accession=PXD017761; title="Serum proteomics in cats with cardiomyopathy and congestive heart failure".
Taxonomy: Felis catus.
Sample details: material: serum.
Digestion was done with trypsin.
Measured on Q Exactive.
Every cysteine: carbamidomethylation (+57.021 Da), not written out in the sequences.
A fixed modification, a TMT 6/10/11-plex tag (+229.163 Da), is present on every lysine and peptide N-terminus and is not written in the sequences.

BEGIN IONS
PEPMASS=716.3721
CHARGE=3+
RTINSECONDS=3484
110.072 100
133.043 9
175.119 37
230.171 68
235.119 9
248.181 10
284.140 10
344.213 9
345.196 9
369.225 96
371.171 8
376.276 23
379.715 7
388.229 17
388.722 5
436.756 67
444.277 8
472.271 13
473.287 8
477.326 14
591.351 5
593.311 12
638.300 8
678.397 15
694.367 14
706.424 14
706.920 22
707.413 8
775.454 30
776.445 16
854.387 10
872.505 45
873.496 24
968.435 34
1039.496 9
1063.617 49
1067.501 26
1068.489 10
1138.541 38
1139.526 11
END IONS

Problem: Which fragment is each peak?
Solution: y1 at 376.276, y2 at 477.326, y4 at 678.397, y5 at 775.454, y5 2+ at 388.229, y6 at 872.505, y6 2+ at 436.756, b1 at 345.196, b3 at 593.311, b4 at 694.367, b5 at 854.387, b6 at 968.435, b7 at 1067.501, b8 at 1138.541, b9 2+ at 638.300, y5-NH3 2+ at 379.715, int(HP) at 235.119, H immonium at 110.072, C(cam) immonium at 133.043, cleaved tag at 230.171

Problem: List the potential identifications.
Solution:
* DTFTCNVAHPPSNTK - 99%